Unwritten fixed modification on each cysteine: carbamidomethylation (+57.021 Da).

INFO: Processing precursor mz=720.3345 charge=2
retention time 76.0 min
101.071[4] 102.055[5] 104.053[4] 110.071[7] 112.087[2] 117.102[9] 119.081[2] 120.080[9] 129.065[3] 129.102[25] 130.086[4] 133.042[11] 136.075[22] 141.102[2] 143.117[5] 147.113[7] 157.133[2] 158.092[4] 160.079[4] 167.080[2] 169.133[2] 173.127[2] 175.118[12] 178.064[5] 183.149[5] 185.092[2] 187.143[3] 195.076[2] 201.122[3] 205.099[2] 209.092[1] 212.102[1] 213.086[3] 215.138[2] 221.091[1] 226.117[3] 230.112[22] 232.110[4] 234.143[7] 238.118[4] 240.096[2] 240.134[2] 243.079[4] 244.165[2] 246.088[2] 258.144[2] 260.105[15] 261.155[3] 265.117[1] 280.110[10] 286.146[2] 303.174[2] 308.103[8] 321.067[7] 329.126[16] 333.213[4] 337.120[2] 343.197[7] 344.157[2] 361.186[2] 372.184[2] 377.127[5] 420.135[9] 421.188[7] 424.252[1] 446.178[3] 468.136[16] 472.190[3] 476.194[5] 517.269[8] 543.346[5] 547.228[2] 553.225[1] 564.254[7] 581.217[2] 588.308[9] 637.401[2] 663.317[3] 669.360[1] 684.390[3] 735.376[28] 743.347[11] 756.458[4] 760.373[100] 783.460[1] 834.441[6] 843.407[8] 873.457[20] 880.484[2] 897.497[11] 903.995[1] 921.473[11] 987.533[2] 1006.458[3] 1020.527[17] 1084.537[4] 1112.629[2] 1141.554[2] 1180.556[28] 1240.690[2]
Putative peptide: VCCFLPVTCQR [high, 99%]
Mods: only the fixed ones; Mass error: +1.7 ppm; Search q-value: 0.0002; Observed mass: 1438.654 Da
Fragment assignments: y1 at 175.12, y2 at 303.17, y4 at 564.25, y5 at 663.32, y6 at 760.37, y7 at 873.46, y8 at 1020.53, y9 at 1180.56, b2 at 260.11, b3 at 420.14, y1-17 at 158.09, y2-17 at 286.15, y3-17 at 446.18, y4-17 at 547.23, y6-17 at 743.35, a2 at 232.11, CFL internal at 421.19, CCF internal at 468.14, CCFL internal at 581.22, immonium Q at 101.07, immonium R-17 at 112.09, immonium F at 120.08, immonium C(cam) at 133.04
Probably co-isolated: KALEEIVNPIVSK/2 at m/z 720.43, with y1 at 147.11, y2 at 234.14, y3 at 333.21, y5 at 543.35, b6 at 684.39, y7 at 756.46, b7 at 783.46, b8 at 897.50

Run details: The sample is from Mytilus edulis. Conditions of this sample: material: digestive gland mitochondria; extract: phosphoprotein enrichment; treatment: hypoxia-reoxygenation (10 min anoxia, 15 min reoxygenation). Protease: trypsin. Instrument | Q Exactive.